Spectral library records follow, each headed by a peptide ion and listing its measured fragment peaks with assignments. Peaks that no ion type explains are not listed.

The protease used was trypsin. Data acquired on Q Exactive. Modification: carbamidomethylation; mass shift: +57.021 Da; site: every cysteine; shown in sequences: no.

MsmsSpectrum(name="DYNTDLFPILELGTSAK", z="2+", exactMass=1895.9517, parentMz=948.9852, ions=[(136.075, 17, "immonium Y"), (147.112, 4, "y1+"), (183.148, 11, "internal PI-CO"), (201.122, 6, "y2-NH3+"), (211.143, 13, "internal PI"), (215.137, 5, "internal LE-CO"), (216.097, 17, "internal NT"), (229.118, 6, "internal DL"), (243.132, 7, "internal LE"), (245.128, 5, "internal FP"), (251.101, 24, "a2+"), (279.096, 6, "b2+"), (331.123, 11, "internal NTD"), (453.268, 6, "internal PILE"), (463.249, 12, "y5+"), (494.185, 6, "b4+"), (576.335, 15, "y6+"), (591.200, 5, "b5-H2O+"), (705.373, 6, "y7+"), (818.456, 13, "y8+"), (1028.596, 100, "y10+"), (1175.664, 41, "y11+"), (1288.745, 14, "y12+"), (1403.773, 6, "y13+")])
Confidence in the match: 99%

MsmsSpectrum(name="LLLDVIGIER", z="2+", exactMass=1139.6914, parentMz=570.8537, ions=[(143.118, 4, "internal IG-CO"), (158.092, 4, "y1-NH3+"), (171.113, 4, "internal IG"), (175.119, 24, "y1+"), (185.165, 5, "internal VI-CO"), (199.180, 70, "a2+"), (201.123, 9, "internal LD-CO"), (213.159, 4, "internal VI"), (215.102, 2, "internal DV"), (227.175, 42, "b2+"), (229.118, 7, "internal LD"), (304.161, 4, "y2+"), (328.187, 13, "internal LDV"), (342.201, 7, "internal LLD"), (417.245, 4, "y3+"), (441.270, 8, "internal LLDV"), (455.288, 5, "b4+"), (457.240, 2, "y4-NH3+"), (474.267, 34, "y4+"), (587.351, 40, "y5+"), (686.418, 38, "y6+"), (801.445, 64, "y7+"), (914.529, 100, "y8+"), (1027.618, 11, "y9+")])
Confidence in the match: 99%

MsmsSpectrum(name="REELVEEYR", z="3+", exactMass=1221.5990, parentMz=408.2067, ions=[(136.075, 39, "immonium Y"), (158.092, 15, "y1-NH3+"), (175.119, 47, "y1+"), (286.150, 10, "b2+"), (321.155, 13, "y2-NH3+"), (338.181, 45, "y2+"), (387.197, 12, "a3+"), (415.192, 80, "b3+"), (449.212, 6, "y3-H2O+"), (467.223, 22, "y3+"), (500.282, 32, "a4+"), (528.277, 100, "b4+"), (578.256, 19, "y4-H2O+"), (596.265, 69, "y4+"), (599.350, 13, "a5+"), (627.346, 15, "b5+"), (695.334, 10, "y5+")])
Confidence in the match: 99%

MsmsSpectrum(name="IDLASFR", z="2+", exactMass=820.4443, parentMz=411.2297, ions=[(157.133, 8, "internal LA-CO"), (158.092, 7, "y1-NH3+"), (175.119, 25, "y1+"), (185.128, 4, "internal LA"), (201.123, 32, "a2+"), (207.112, 6, "internal SF-CO"), (229.118, 31, "b2+"), (235.107, 4, "internal SF"), (300.155, 3, "internal DLA"), (305.160, 10, "y2-NH3+"), (322.186, 4, "y2+"), (342.201, 3, "b3+"), (392.191, 7, "y3-NH3+"), (409.218, 27, "y3+"), (462.244, 2, "y4-H2O+"), (463.228, 5, "y4-NH3+"), (480.255, 51, "y4+"), (575.331, 3, "y5-H2O+"), (576.311, 3, "y5-NH3+"), (593.339, 100, "y5+"), (690.355, 8, "y6-H2O+"), (691.343, 4, "y6-NH3+"), (708.366, 96, "y6+")])
Confidence in the match: 99%

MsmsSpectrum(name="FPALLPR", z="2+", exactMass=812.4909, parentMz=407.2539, ions=[(141.102, 17, "internal PA-CO"), (169.097, 21, "internal PA"), (175.119, 22, "y1+"), (217.133, 14, "a2+"), (245.129, 11, "b2+"), (255.145, 13, "y2-NH3+"), (272.172, 13, "y2+"), (282.181, 11, "internal PAL"), (333.718, 48, "y6++"), (385.256, 18, "y3+"), (498.340, 56, "y4+"), (569.377, 100, "y5+"), (666.430, 35, "y6+")])
Confidence in the match: 99%